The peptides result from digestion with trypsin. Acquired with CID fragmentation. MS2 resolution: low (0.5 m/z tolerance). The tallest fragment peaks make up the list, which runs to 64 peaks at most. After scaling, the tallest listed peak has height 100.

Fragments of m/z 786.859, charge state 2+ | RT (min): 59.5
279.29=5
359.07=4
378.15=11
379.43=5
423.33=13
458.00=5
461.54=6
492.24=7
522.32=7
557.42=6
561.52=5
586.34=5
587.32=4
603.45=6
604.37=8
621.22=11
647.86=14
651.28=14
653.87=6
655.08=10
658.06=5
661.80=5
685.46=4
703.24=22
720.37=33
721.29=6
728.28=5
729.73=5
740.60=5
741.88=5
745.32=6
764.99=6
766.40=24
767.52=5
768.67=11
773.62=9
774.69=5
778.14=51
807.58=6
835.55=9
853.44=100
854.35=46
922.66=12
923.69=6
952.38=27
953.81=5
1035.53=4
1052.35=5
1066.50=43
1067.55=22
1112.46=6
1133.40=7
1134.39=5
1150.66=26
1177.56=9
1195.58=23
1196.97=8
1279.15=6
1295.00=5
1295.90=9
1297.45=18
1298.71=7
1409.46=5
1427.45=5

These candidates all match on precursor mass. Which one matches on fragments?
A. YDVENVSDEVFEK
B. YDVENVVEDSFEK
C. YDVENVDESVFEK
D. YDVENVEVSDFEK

A
Count of matched b and y ions: 19 for A, 14 for B, 16 for C and 15 for D.

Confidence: 0.99
Peak identities:
279.29 b2
378.15 b3
423.33 y3
522.32 y4
603.45 b5-H2O
604.37 b5-NH3
621.22 b5
647.86 y11++
651.28 y5
703.24 b6-NH3
720.37 b6
721.29 b6 iso1
766.40 y6
767.52 y6 iso1
778.14 prec-H2O++
807.58 b7
835.55 y7-H2O
853.44 y7
854.35 y7 iso1
952.38 y8
1066.50 y9
1067.55 y9 iso1
1133.40 b10-NH3
1134.39 b10-NH3 iso1
1150.66 b10
1177.56 y10-H2O
1195.58 y10
1297.45 b11